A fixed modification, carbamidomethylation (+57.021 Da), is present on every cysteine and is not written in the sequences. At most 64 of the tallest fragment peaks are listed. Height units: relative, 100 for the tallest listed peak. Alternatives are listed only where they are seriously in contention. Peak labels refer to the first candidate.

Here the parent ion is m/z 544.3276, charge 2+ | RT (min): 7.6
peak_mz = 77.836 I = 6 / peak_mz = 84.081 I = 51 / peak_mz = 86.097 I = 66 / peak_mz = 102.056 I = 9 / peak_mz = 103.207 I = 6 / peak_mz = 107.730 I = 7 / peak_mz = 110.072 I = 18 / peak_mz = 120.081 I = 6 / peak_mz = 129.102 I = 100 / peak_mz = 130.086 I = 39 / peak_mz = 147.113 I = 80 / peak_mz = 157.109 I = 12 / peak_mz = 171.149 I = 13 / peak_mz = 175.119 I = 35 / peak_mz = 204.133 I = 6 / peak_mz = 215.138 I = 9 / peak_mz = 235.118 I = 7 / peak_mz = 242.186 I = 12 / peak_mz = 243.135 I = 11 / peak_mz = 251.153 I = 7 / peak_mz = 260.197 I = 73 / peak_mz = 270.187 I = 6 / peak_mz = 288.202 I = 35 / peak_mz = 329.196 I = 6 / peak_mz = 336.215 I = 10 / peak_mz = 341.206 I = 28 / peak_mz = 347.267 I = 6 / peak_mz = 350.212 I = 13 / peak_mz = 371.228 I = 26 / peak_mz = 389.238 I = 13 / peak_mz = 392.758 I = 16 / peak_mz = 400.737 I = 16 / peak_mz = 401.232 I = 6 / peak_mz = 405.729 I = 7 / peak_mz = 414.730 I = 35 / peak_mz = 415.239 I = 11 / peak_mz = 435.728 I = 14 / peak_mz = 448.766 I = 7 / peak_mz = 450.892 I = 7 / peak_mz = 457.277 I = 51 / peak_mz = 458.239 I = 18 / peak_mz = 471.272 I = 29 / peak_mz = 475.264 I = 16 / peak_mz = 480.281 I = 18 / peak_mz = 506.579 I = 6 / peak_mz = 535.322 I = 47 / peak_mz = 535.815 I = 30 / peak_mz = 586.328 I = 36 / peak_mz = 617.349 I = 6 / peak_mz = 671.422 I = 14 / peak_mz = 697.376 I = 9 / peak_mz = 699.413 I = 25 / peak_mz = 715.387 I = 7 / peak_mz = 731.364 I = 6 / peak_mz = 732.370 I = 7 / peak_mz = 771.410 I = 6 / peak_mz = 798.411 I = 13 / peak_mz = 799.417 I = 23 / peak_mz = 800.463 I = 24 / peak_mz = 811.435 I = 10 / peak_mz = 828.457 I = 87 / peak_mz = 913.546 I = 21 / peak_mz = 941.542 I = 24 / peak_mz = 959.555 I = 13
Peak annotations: 84.08 immonium K-NH3, 86.10 immonium L/I, 102.06 immonium E, 129.10 y1-H2O, 130.09 y1-NH3, 147.11 y1, 215.14 int(IE-CO), 242.19 y2-H2O, 243.14 int(IE), 260.20 y2, 329.20 b3, 341.21 b6-H2O 2+, 350.21 b6 2+, 371.23 y3-H2O, 389.24 y3, 405.73 b7-H2O 2+, 414.73 b7 2+, 457.28 y8-H2O 2+, 458.24 b4, 471.27 b8 2+, 535.32 prec-H2O 2+, 535.82 prec-NH3 2+, 586.33 b5, 671.42 a6, 699.41 b6, 800.46 a7, 811.44 b7-NH3, 828.46 b7, 913.55 y8-H2O, 941.54 b8
Putative IDs:
* RATEKIELK	near certain
PTMs: none
Monoisotopic mass: 1086.6397 Da
Error: +0.9 ppm
Explained intensity: 72%
Backbone bonds with an ion: 6 of 8
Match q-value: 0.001
Stretches of unproven order: R1-T3

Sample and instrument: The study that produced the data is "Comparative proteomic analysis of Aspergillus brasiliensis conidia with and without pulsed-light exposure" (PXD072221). Sample origin: Aspergillus brasiliensis CBS 101740. The sample: strain: CBS 101740; material: conidia; treatment: pulsed light; dose: 1.24 J/cm2. The proteins were cleaved with trypsin. The data come from Q Exactive HF.